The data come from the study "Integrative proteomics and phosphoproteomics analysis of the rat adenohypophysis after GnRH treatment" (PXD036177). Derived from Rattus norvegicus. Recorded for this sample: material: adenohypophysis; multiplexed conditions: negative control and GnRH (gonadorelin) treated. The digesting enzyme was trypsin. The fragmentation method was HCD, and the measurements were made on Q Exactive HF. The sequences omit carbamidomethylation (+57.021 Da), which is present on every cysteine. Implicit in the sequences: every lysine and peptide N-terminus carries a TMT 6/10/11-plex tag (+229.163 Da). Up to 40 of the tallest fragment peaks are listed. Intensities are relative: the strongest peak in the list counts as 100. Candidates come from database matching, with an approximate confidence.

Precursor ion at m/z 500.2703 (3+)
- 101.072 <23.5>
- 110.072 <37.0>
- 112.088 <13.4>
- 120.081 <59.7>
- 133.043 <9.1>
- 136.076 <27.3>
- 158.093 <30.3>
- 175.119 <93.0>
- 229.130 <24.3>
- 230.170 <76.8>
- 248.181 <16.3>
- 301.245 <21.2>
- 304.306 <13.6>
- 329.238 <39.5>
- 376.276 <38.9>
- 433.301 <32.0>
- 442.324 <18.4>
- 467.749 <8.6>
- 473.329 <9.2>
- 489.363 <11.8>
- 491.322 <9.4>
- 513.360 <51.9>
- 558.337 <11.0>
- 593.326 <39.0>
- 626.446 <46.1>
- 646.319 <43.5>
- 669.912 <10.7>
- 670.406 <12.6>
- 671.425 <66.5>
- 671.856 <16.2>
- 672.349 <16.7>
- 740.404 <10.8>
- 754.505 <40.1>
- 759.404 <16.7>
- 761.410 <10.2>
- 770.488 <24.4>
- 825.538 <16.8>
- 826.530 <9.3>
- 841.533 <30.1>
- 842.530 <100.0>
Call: ACGQIFCGK - 99%
Mods: only the fixed ones | Calculated mass: 1497.7838 Da | Precursor mass error: +3.5 ppm | Cleavages seen: 5 of 8 | Protein: Hepatocyte growth factor-regulated tyrosine kinase substrate (Hgs, Q9JJ50) | Taxon: Rattus norvegicus
Peak annotations:
- 101.072 <23.5> immonium Q
- 110.072 <37.0> ?
- 112.088 <13.4> ?
- 120.081 <59.7> immonium F
- 133.043 <9.1> immonium C(cam)
- 136.076 <27.3> ?
- 158.093 <30.3> ?
- 175.119 <93.0> ?
- 229.130 <24.3> ?
- 230.170 <76.8> intact tag
- 248.181 <16.3> ?
- 301.245 <21.2> ?
- 304.306 <13.6> ?
- 329.238 <39.5> ?
- 376.276 <38.9> y1
- 433.301 <32.0> y2
- 442.324 <18.4> ?
- 467.749 <8.6> ?
- 473.329 <9.2> ?
- 489.363 <11.8> ?
- 491.322 <9.4> ?
- 513.360 <51.9> ?
- 558.337 <11.0> ?
- 593.326 <39.0> y3
- 626.446 <46.1> ?
- 646.319 <43.5> b4
- 669.912 <10.7> ?
- 670.406 <12.6> ?
- 671.425 <66.5> ?
- 671.856 <16.2> ?
- 672.349 <16.7> ?
- 740.404 <10.8> y4
- 754.505 <40.1> ?
- 759.404 <16.7> b5
- 761.410 <10.2> ?
- 770.488 <24.4> ?
- 825.538 <16.8> ?
- 826.530 <9.3> ?
- 841.533 <30.1> ?
- 842.530 <100.0> ?